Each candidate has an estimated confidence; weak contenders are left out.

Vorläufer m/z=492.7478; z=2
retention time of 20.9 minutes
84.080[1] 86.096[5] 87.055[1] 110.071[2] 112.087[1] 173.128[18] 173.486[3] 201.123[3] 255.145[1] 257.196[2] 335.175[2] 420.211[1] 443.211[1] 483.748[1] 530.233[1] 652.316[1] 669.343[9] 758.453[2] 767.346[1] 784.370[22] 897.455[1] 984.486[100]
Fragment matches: {"y2 +HV": 255.15, "y6": 669.34, "y6^2": 335.18, "y7 +D": 784.37, "y8 +L": 897.46, "b2 +SL": 201.12, "y6-NH3": 652.32, "y7-NH3": 767.35, "a2": 173.13, "p": 984.49, "imm. L/I": 86.10, "imm. N": 87.06, "imm. H": 110.07, "imm. R-NH3": 112.09}
Suggested sequence: SLDGSNRHV (0.99)
Mods: none; Calculated mass: 983.4785 Da; Precursor mass error: +2.6 ppm; Matched intensity: 93%; Backbone bonds with an ion: 4 of 8; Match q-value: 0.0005; Protein's organism: Homo sapiens; Measured neutral mass: 983.481 Da; Order not shown by the fragments: G4-R7, H8-V9

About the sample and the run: In terms of species, the sample is from Homo sapiens. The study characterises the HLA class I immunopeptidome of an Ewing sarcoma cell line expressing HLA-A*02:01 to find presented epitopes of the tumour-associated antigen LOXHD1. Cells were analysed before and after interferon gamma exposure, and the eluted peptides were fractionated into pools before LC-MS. Conditions of this sample: run type: fraction series; strain: SK-N-MC expressing HLA-A*02:01; material: cells; health: Ewing sarcoma; treatment: untreated; extract: HLA class I peptides (bb7.2 immunoprecipitation); fraction: 8. The peptides were measured without protease digestion. Instrument | Orbitrap Fusion.